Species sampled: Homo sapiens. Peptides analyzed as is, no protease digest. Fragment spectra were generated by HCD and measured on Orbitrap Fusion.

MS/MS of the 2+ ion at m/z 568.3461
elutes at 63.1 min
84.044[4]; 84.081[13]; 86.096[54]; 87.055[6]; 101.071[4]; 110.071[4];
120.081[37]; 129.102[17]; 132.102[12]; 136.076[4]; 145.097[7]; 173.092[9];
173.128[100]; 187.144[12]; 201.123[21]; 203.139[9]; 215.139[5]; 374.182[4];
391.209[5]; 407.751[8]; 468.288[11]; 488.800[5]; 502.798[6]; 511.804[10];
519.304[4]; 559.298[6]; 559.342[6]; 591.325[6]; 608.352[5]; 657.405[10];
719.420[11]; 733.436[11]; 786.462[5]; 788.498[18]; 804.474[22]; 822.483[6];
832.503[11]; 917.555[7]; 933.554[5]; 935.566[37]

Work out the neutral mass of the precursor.
1134.678 Da, found by subtracting 1.00728 from the m/z and multiplying the difference by 2.

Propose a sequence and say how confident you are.
SLFSRKLTAL 0.99

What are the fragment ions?
132.10 [y1], 203.14 [y2], 788.50 [y7], 935.57 [y8], 468.29 [y8++], 201.12 [b2], 591.33 [b5], 719.42 [b6], 832.50 [b7], 933.55 [b8], 502.80 [b9++], 917.56 [y8-H2O], 407.75 [b7-H2O++], 173.13 [a2], 559.34 [precursor-H2O++], 145.10 [TA-CO internal], 173.09 [TA internal], 187.14 [LT-CO internal], 215.14 [LT internal], 391.21 [FSR internal], 519.30 [FSRK internal], 84.08 [K-NH3 immonium], 86.10 [L/I immonium], 120.08 [F immonium]

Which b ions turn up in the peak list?
b2, b5, b6, b7, b8 and b9.

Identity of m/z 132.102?
What appears at m/z 132.102 is y1, namely the last residue (L), charge 1+.

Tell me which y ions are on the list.
y1, y2, y7 and y8.